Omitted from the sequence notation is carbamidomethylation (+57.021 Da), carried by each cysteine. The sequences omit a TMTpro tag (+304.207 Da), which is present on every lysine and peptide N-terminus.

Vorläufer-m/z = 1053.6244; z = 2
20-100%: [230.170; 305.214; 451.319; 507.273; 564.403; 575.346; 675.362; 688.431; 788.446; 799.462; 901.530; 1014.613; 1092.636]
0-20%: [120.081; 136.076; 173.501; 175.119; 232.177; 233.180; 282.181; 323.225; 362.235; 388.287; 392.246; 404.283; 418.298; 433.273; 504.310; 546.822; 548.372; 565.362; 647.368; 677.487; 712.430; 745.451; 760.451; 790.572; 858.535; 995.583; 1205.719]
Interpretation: SDPALILPPVSFNK
ID confidence: 99%
Modified residues: only the fixed ones
Calculated mass: 2105.2382 Da
Precursor mass error: -1.9 ppm
Bond coverage: 11 of 13
Protein match: Leucine rich repeats and calponin homology domain containing 1 (Lrch1, F7FCE7)
Protein positions: 532-545
Protein's organism: Rattus norvegicus
Neutral mass: 2105.234 Da
Residues whose order the peaks leave open: P3-A4, P9-V10
Peak assignments: 120.081 imm(F); 282.181 internal PAL; 305.214 cleaved tag; 392.246 b1+; 451.319 y1+; 507.273 b2+; 546.822 y7++; 565.362 y2+; 647.368 a4+; 675.362 b4+; 712.430 y3+; 760.451 a5+; 788.446 b5+; 799.462 y4+; 901.530 b6+; 995.583 y6+; 1014.613 b7+; 1092.636 y7+; 1205.719 y8+

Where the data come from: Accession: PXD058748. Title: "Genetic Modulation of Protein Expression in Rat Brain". The sample comes from Rattus norvegicus. Sample details: material: whole brain. Protein digestion was performed with trypsin. Run on Orbitrap Fusion, fragmented with HCD.